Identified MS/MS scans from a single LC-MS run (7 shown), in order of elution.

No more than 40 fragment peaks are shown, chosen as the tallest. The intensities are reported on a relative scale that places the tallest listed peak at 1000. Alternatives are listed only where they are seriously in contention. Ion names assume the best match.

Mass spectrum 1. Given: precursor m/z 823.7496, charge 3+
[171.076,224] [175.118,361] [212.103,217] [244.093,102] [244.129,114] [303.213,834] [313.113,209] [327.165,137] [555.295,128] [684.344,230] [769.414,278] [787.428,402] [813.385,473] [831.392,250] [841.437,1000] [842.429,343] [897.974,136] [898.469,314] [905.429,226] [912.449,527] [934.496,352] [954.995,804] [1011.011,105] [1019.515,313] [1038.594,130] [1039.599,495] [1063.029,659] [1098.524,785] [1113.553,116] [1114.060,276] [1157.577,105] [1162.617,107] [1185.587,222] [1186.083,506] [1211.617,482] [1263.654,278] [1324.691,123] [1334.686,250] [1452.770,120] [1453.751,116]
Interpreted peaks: y1 +R at 175.118; y2 +K at 303.213; y4 +HD at 555.295; y5 +E at 684.344; y6 +E at 813.385; y7 +V at 912.449; y8 +W at 1098.524; y9 +I at 1211.617; y10 +I at 1324.691; y11 +Q at 1452.770; y13 2+ +TQ at 841.437; y14 2+ +I at 897.974; y15 2+ +N at 954.995; y16 2+ +E at 1019.515; y17 2+ +S at 1063.029; y18 2+ +T at 1113.553; y20 2+ +GS at 1185.587; b3 +VGS at 244.129; y16-NH3 2+ at 1011.011; b4-H2O at 327.165; int EN at 244.093; y18 2+ 13C at 1114.060; y20 2+ 13C at 1186.083
Best candidate: VGSTSENITQQIIWVEEHDKR
Confidence in the match: 0.99
Modifications: none
Species: Nezara viridula
Apparently also in the isolation window: NPTATDLFGQADAVVK, charge 2, m/z 823.92; its peaks: b2 at 212.103; y8 at 787.428; y9 at 934.496; y12 at 1263.654; y13 at 1334.686

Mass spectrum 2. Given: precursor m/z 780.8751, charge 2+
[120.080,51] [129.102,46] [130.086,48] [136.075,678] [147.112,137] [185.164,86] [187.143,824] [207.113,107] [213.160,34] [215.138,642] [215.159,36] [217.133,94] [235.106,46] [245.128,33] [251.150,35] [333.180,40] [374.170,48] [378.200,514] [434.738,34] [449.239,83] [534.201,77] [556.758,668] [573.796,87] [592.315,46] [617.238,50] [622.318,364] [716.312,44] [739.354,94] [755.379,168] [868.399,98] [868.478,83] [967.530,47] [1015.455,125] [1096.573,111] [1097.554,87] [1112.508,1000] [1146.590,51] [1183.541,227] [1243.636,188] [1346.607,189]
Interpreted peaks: y1 +K at 147.112; y8 at 1015.455; y9 +P at 1112.508; y9 2+ at 556.758; y10 +A at 1183.541; y11 +Y at 1346.607; b2 +TL at 215.138; b3 +Y at 378.200; b4 +A at 449.239; y1-H2O at 129.102; y1-NH3 at 130.086; a2 at 187.143; int YA-CO at 207.113; int PF-CO at 217.133; int YA at 235.106; int PF at 245.128; int PFE at 374.170; int PFEC(+57.02) at 534.201; immonium F at 120.080; immonium Y at 136.075
Best candidate: TLYAPFEC(+57.02)TVTMK
Confidence in the match: 0.99
Modifications: carbamidomethylation on C8
Species: Nezara viridula
Apparently also in the isolation window: HLINNYIVEPPQVC(+57.02)VSSLEK, charge 3, m/z 780.41; its peaks: b2 at 251.150; b5 at 592.315; b6 at 755.379; b8 at 967.530; b9 at 1096.573; y11 at 1243.636

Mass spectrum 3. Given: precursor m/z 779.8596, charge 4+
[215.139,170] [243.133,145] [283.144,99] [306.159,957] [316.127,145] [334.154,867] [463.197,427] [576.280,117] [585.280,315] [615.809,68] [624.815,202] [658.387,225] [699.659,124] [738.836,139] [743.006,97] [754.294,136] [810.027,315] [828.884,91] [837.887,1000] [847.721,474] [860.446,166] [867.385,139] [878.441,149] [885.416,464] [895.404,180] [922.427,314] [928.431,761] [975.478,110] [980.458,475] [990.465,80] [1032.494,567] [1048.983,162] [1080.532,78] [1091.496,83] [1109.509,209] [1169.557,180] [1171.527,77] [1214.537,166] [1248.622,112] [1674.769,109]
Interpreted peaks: y5 at 658.387; y7 +SD at 860.446; y8 +D at 975.478; y9 +G at 1032.494; y10 +H at 1169.557; y10 2+ at 585.280; y13 2+ +GSY at 738.836; y15 +PT at 1674.769; y15 2+ at 837.887; y16 2+ +D at 895.404; y18 2+ +GI at 980.458; y19 2+ +H at 1048.983; y19 3+ at 699.659; y22 3+ +SDE at 810.027; y23 3+ +I at 847.721; y24 3+ +I at 885.416; y25 3+ +E at 928.431; b2 +FW at 334.154; b3 +E at 463.197; b4 +I at 576.280; b10 at 1214.537; y15-H2O 2+ at 828.884; a2 at 306.159; int EI-CO at 215.139; int EI at 243.133; int WE at 316.127
Best candidate: FWEIISDEHGIDPTGSYHGDSDLQLER
Confidence in the match: 0.99
Modifications: none

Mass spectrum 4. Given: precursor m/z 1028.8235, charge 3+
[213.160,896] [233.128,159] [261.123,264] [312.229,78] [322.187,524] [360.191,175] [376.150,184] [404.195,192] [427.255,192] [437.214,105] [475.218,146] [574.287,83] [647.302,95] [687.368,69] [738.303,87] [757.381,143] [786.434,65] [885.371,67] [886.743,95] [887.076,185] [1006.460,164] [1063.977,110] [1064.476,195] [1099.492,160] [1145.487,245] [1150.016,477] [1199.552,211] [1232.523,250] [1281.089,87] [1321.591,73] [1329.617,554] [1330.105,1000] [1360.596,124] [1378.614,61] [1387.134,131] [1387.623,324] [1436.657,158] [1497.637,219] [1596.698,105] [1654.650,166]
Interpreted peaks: y2 +FR at 322.187; y3 +D at 437.214; y6 +GED at 738.303; y7 +F at 885.371; y9 +PY at 1145.487; y10 +S at 1232.523; y11 +Q at 1360.596; y12 +H at 1497.637; y13 +V at 1596.698; y18 2+ at 1006.460; y19 2+ +D at 1063.977; y20 2+ +A at 1099.492; y21 2+ +T at 1150.016; y22 2+ +V at 1199.552; y23 2+ +Y at 1281.089; y24 2+ +P at 1329.617; y25 2+ +D at 1387.134; y26 2+ +V at 1436.657; b2 +IV at 213.160; b3 +V at 312.229; b4 +D at 427.255; b6 +PY at 687.368; b7 +V at 786.434; y25-NH3 2+ at 1378.614; int PY-CO at 233.128; int PY at 261.123; int PYV at 360.191; int DPY at 376.150; int VDPY at 475.218; int PYVTAD at 647.302; y19 2+ 13C at 1064.476
Best candidate: IVVDPYVTADSGTGIVHQSPYFGEDDFR
Confidence in the match: 0.99
Modifications: none
Species: Nezara viridula

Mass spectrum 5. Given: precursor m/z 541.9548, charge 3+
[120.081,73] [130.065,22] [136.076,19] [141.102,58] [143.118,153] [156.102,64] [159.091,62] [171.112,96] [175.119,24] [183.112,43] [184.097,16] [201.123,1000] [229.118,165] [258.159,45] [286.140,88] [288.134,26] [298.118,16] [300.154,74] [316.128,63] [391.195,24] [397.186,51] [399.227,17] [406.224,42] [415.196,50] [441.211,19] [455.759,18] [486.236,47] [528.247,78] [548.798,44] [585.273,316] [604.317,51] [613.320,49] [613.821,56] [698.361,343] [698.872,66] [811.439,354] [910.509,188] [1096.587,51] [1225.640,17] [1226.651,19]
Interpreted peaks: y1 +R at 175.119; y3 +SE at 391.195; y4 +H at 528.247; y5 +G at 585.273; y6 +L at 698.361; y7 +I at 811.439; y7 2+ at 406.224; y8 +V at 910.509; y8 2+ at 455.759; y9 2+ +W at 548.798; y10 +E at 1225.640; y10 2+ at 613.320; b2 +DI at 229.118; b3 +G at 286.140; b4 +I at 399.227; b10 at 1096.587; y10-H2O 2+ at 604.317; a2 at 201.123; int IG-CO at 143.118; int IG at 171.112; int EW-CO at 288.134; int EW-H2O at 298.118; int GIE at 300.154; int EW at 316.128; int EWV-H2O at 397.186; int EWV at 415.196; int GIEW at 486.236; immonium W at 159.091; y10 2+ 13C at 613.821; y10 13C at 1226.651
Best candidate: DIGIEWVILGHSER
Confidence in the match: 0.99
Modifications: none
Species: Nezara viridula

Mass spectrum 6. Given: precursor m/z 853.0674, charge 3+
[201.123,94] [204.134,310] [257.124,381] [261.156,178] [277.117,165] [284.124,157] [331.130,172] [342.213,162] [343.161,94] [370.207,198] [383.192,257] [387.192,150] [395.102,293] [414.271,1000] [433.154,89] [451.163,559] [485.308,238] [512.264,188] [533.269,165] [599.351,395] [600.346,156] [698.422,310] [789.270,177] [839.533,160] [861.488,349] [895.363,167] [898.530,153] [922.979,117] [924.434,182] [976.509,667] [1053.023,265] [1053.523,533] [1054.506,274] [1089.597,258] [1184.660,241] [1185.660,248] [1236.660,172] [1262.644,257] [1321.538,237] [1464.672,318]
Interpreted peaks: y2 +GK at 204.134; y4 +PI at 414.271; y5 +A at 485.308; y6 +N at 599.351; y7 +V at 698.422; y8 +Y at 861.488; y9 +D at 976.509; y10 +L at 1089.597; y11 +F at 1236.660; b3 +AAN at 257.124; b4 +L at 370.207; b5 +Y at 533.269; b8 +SC(+57.02)D at 895.363; b12 at 1321.538; a4 at 342.213; int EF at 277.117
Best candidate: AANLYSC(+57.02)DPEAEFLDYVNAPIGK
Confidence in the match: 0.99
Modifications: carbamidomethylation on C7
Species: Nezara viridula

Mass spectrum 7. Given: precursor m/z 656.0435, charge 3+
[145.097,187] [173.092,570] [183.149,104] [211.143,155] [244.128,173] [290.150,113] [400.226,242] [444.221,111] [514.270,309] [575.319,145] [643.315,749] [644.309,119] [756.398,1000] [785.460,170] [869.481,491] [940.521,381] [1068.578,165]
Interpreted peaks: y3 +PQR at 400.226; y4 +N at 514.270; y5 +E at 643.315; y6 +L at 756.398; y7 +L at 869.481; y8 +A at 940.521; y9 +Q at 1068.578; b2 +TA at 173.092; b3 +A at 244.128; b6 +FAL at 575.319; b8 +PI at 785.460; b5-H2O at 444.221; a2 at 145.097; int LP-CO at 183.149; int LP at 211.143; int AAF at 290.150
Best candidate: TAAFALPILQALLENPQR
Confidence in the match: 0.99
Modifications: none
Species: Nezara viridula

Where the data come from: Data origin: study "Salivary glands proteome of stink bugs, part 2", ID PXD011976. The sample was prepared from Nezara viridula. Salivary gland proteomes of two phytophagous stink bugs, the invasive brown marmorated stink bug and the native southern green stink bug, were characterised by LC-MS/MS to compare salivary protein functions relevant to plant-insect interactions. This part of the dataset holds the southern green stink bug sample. Conditions of this sample: material: salivary glands; sex and stage: mature female; extract: soluble protein extract, trypsin digest. The proteins underwent trypsin digestion. MS used: Q Exactive Plus.